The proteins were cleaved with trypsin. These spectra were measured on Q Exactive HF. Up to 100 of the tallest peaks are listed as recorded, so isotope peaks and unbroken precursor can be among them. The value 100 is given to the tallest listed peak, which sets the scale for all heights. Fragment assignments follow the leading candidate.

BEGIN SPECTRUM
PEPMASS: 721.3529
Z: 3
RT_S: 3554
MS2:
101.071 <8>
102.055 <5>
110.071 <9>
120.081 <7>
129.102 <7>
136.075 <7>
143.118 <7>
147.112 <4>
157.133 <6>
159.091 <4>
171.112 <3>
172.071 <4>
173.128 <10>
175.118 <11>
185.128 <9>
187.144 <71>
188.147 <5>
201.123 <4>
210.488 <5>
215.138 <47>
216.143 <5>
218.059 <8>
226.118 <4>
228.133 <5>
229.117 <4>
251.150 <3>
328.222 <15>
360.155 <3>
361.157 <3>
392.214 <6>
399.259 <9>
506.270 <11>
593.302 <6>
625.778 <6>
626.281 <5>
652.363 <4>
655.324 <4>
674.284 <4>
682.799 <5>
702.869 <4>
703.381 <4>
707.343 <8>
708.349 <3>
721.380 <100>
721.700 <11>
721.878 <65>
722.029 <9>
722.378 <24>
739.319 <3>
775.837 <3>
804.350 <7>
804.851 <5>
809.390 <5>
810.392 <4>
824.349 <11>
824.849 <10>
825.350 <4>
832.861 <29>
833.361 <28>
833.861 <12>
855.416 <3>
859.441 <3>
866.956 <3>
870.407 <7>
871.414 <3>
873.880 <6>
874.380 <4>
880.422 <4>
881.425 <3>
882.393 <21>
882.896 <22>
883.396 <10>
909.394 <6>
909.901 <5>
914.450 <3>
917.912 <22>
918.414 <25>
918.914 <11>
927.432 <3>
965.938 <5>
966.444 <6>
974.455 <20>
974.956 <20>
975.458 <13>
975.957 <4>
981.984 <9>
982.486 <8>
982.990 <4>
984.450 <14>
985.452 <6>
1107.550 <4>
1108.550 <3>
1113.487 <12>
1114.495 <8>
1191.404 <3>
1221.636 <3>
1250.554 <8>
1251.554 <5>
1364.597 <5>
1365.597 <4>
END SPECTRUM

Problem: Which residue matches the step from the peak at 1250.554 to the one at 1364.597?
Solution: Spacing 114.043 -> asparagine (N), residue mass 114.043.

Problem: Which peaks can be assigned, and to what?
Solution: 175.118: y1 +R, 506.270: y4 +PFS, 593.302: y5 +S, 707.343: y6 +N, 870.407: y7 +Y, 984.450: y8 +N, 1113.487: y9 +E, 1250.554: y10 +H, 625.778: y10(2+), 1364.597: y11 +N, 682.799: y11(2+), 775.837: y12(2+) +W, 804.350: y13(2+) +G, 832.861: y14(2+) +G, 882.393: y15(2+) +V, 917.912: y16(2+) +A, 974.455: y17(2+) +L, 215.138: b2 +TL, 328.222: b3 +L, 399.259: b4 +A, 674.284: y11-NH3(2+), 824.349: y14-NH3(2+), 873.880: y15-NH3(2+), 909.394: y16-NH3(2+), 965.938: y17-NH3(2+), 187.144: a2, 143.118: internal AV-CO, 157.133: internal LA-CO, 171.112: internal AV, 185.128: internal LA, 228.133: internal AVG, 102.055: imm(E), 110.071: imm(H), 120.081: imm(F), 136.075: imm(Y), 159.091: imm(W), 188.147: a2 13C, 216.143: b2 13C, 626.281: y10(2+) 13C, 708.349: y6 13C, 804.851: y13(2+) 13C, 824.849: y14-NH3(2+) 13C, 825.350: y14-NH3(2+) 13C2, 833.361: y14(2+) 13C, 833.861: y14(2+) 13C2, 871.414: y7 13C, 874.380: y15-NH3(2+) 13C, 882.896: y15(2+) 13C, 883.396: y15(2+) 13C2, 909.901: y16-NH3(2+) 13C, 918.414: y16(2+) 13C, 918.914: y16(2+) 13C2, 966.444: y17-NH3(2+) 13C, 974.956: y17(2+) 13C, 975.458: y17(2+) 13C2, 975.957: y17(2+) 13C3, 985.452: y8 13C, 1114.495: y9 13C, 1251.554: y10 13C, 1365.597: y11 13C

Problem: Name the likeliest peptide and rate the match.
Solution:
* TLLAVGGWNHENYNSPFSR (99%)

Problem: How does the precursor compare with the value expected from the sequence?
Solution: The error is +1.3 ppm relative to the theoretical m/z of 721.3520.